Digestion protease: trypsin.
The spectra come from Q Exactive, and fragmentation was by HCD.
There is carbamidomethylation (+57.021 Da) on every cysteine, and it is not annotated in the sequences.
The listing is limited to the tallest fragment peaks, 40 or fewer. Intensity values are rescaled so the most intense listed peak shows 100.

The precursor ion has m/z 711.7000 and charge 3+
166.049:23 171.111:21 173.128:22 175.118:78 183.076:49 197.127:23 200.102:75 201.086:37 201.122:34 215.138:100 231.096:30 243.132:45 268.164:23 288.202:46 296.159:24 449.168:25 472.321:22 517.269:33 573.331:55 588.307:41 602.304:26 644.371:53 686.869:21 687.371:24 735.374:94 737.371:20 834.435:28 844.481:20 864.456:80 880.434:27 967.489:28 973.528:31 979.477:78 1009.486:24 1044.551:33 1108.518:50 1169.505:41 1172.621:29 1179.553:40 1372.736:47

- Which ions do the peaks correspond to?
    175.118 y1
  288.202 y2
  472.321 y4
  844.481 y7
  973.528 y8
  1172.621 y10
  1372.736 y12
  686.869 y12^2
  967.489 y17^2
  200.102 b2
  183.076 b2-NH3
  449.168 int TEM(ox)A
  687.371 y12^2 M+1

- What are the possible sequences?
  1) AQTEM(ox)AISLQAEDKEALLR, probability 99%

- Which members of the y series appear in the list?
  y1, y2, y4, y7, y8, y10, y12 and y17.

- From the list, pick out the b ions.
  b2.

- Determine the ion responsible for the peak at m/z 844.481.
  The ion at m/z 844.481 is y7, corresponding to the last 7 residues (DKEALLR), charge 1+.